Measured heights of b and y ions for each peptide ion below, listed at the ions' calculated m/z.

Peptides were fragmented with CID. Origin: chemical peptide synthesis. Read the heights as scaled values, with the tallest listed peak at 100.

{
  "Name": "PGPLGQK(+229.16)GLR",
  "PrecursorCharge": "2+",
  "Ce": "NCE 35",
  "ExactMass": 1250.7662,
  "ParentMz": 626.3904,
  "ions": [[252.134, 4.0, "b3+"], [288.203, 1.0, "y2+"], [345.224, 5.0, "y3+"], [365.218, 4.0, "b4+"], [415.774, 2.0, "y5++"], [422.240, 3.0, "b5+"], [444.285, 7.0, "y6++"], [454.282, 7.0, "b7++"], [482.793, 3.0, "b8++"], [500.827, 3.0, "y7++"], [539.335, 9.0, "b9++"], [549.353, 100.0, "y8++"], [550.298, 12.0, "b6+"], [577.864, 71.0, "y9++"], [702.482, 7.0, "y4+"], [830.541, 4.0, "y5+"], [887.562, 20.0, "y6+"], [907.556, 5.0, "b7+"], [964.578, 2.0, "b8+"], [1000.646, 3.0, "y7+"], [1077.662, 21.0, "b9+"], [1097.699, 30.0, "y8+"], [1154.721, 3.0, "y9+"]]
}

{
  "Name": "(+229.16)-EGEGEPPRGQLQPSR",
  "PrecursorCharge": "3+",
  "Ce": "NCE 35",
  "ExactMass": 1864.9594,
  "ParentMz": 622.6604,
  "ions": [[359.213, 3.0, "b1+"], [471.267, 2.0, "y8++"], [541.277, 2.0, "b8++"], [545.277, 6.0, "b3+"], [568.320, 100.0, "y10++"], [569.788, 14.0, "b9++"], [602.298, 5.0, "b4+"], [661.352, 8.0, "y12++"], [690.359, 3.0, "b11++"], [731.341, 39.0, "b5+"], [754.389, 18.0, "b12++"], [785.426, 4.0, "y7+"], [846.431, 7.0, "b14++"]]
}

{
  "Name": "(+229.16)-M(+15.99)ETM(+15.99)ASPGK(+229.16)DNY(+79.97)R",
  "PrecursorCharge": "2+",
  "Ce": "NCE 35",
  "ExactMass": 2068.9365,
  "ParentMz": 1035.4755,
  "ions": [[506.248, 3.0, "b2+"], [532.192, 15.0, "y3+"], [607.296, 2.0, "b3+"], [647.219, 2.0, "y4+"], [825.368, 3.0, "b5+"], [912.400, 6.0, "b6+"], [948.420, 2.0, "b12++"], [1004.476, 100.0, "y5+"], [1009.453, 4.0, "b7+"], [1061.498, 8.0, "y6+"], [1158.551, 12.0, "y7+"], [1245.583, 3.0, "y8+"], [1316.620, 2.0, "y9+"], [1423.733, 1.0, "b9+"], [1538.760, 7.0, "b10+"], [1564.703, 2.0, "y11+"]]
}

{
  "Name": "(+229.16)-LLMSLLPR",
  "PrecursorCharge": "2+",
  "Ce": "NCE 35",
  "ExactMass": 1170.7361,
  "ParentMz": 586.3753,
  "ions": [[175.119, 6.0, "y1+"], [272.172, 18.0, "y2+"], [343.254, 51.0, "b1+"], [385.256, 9.0, "y3+"], [456.338, 50.0, "b2+"], [498.340, 7.0, "y4+"], [674.411, 28.0, "b4+"], [716.412, 51.0, "y6+"], [787.495, 70.0, "b5+"], [829.496, 89.0, "y7+"], [900.579, 100.0, "b6+"], [997.632, 6.0, "b7+"]]
}

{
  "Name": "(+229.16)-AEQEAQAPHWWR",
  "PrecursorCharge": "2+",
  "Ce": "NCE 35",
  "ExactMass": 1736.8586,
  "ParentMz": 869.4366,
  "ions": [[301.207, 16.7, "b1+"], [361.198, 10.4, "y2+"], [430.250, 46.9, "b2+"], [547.278, 22.9, "y3+"], [558.308, 26.0, "b3+"], [596.301, 45.8, "b9++"], [654.815, 2.1, "y10++"], [684.336, 9.4, "y4+"], [687.351, 72.9, "b4+"], [689.341, 36.5, "b10++"], [719.337, 2.1, "y11++"], [758.388, 33.3, "b5+"], [781.389, 97.9, "y5+"], [782.381, 62.5, "b11++"], [852.426, 53.1, "y6+"], [886.447, 60.4, "b6+"], [957.484, 100.0, "b7+"], [980.485, 20.8, "y7+"], [1051.522, 61.5, "y8+"], [1054.537, 5.2, "b8+"], [1180.565, 25.0, "y9+"], [1191.596, 24.0, "b9+"], [1308.623, 38.5, "y10+"], [1377.675, 13.5, "b10+"], [1437.666, 18.8, "y11+"], [1563.754, 18.8, "b11+"]]
}

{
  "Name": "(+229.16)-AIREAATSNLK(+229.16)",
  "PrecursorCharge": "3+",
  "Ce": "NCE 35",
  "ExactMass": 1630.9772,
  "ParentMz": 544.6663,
  "ions": [[188.642, 2.5, "y1++"], [285.700, 16.5, "b3++"], [301.207, 10.1, "b1+"], [350.221, 20.3, "b4++"], [376.276, 100.0, "y1+"], [385.740, 11.4, "b5++"], [396.245, 1.3, "y5++"], [414.291, 16.5, "b2+"], [421.258, 13.9, "b6++"], [431.763, 5.1, "y6++"], [471.782, 22.8, "b7++"], [489.360, 69.6, "y2+"], [515.298, 24.0, "b8++"], [531.803, 3.8, "y8++"], [570.393, 5.1, "b3+"], [572.320, 88.6, "b9++"], [603.403, 49.4, "y3+"], [609.854, 5.1, "y9++"], [628.862, 43.0, "b10++"], [666.396, 19.0, "y10++"], [690.435, 55.7, "y4+"], [699.435, 5.1, "b4+"], [770.472, 5.1, "b5+"], [791.482, 32.9, "y5+"], [841.509, 10.1, "b6+"], [862.520, 11.4, "y6+"], [933.557, 12.7, "y7+"], [942.557, 6.3, "b7+"], [1029.589, 5.1, "b8+"], [1062.599, 6.3, "y8+"], [1143.632, 10.1, "b9+"], [1256.716, 8.9, "b10+"]]
}

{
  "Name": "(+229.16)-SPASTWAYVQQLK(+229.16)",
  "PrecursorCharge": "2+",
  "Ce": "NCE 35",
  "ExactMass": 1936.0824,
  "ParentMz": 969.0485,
  "ions": [[317.202, 32.0, "b1+"], [376.276, 100.0, "y1+"], [414.255, 2.0, "b2+"], [485.292, 17.0, "b3+"], [489.360, 44.0, "y2+"], [504.308, 1.0, "y6++"], [572.324, 38.0, "b4+"], [617.418, 44.0, "y3+"], [673.372, 39.0, "b5+"], [683.390, 2.0, "y9++"], [726.906, 9.0, "y10++"], [745.477, 85.0, "y4+"], [762.425, 3.0, "y11++"], [810.951, 21.0, "y12++"], [844.545, 81.0, "y5+"], [859.451, 51.0, "b6+"], [930.488, 76.0, "b7+"], [1007.609, 94.0, "y6+"], [1078.646, 85.0, "y7+"], [1093.552, 80.0, "b8+"], [1192.620, 59.0, "b9+"], [1264.725, 64.0, "y8+"], [1320.679, 28.0, "b10+"], [1365.773, 29.0, "y9+"], [1448.737, 29.0, "b11+"], [1452.805, 19.0, "y10+"], [1523.842, 6.0, "y11+"], [1561.821, 30.0, "b12+"], [1620.895, 76.0, "y12+"]]
}